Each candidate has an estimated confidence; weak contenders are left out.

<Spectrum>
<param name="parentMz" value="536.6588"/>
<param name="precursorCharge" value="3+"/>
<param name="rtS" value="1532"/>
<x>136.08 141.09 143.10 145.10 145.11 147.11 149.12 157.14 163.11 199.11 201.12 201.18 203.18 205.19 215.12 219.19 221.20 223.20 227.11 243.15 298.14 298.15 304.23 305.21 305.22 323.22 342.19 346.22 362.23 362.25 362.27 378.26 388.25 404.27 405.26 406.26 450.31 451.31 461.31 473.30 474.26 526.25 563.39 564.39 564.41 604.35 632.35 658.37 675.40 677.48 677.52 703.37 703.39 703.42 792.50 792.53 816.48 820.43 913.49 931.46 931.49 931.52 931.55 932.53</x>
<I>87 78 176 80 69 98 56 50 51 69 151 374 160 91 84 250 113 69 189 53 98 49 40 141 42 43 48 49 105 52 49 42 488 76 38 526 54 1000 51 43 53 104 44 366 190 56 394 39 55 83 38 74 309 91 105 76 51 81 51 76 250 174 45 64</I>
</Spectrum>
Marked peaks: 451.31 y1 +K[iTRAQ8plex]; 564.39 y2 +L; 677.48 y3 +I; 792.50 y4 +D; 406.26 b1 +[iTRAQ8plex]-T; 632.35 b3 +PE; 703.39 b4 +A; 816.48 b5 +I; 931.52 b6 +D; 388.25 y4-NH3^2; 913.49 b6-H2O; 378.26 a1; 604.35 a3; 675.40 a4; 199.11 internal PE-CO; 227.11 internal PE; 298.14 internal PEA; 526.25 internal PEAID; 305.21 tag ion; 932.53 b6 iso1
Best hit: [iTRAQ8plex]-TPEAIDILK[iTRAQ8plex]
Match confidence: 0.99
Alternative assignments: n/a
Modified residues: an iTRAQ 8-plex tag on the N-terminus and an iTRAQ 8-plex tag on K9
Molecular formula: C59[13C]14H126N16[15N]2O21
Calculated monoisotopic mass: 1606.9755 Da
Backbone bonds with an ion: 7 of 8
Order taken from the database: P2-E3

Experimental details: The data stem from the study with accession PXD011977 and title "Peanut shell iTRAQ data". Sample source (organism): Arachis hypogaea. Conditions of this sample: run type: fraction series; material: shell; extract: high-pH reversed-phase peptide fraction; itraq channels: mixed treatment conditions. The protease here was trypsin. Spectrometer: TripleTOF 5600.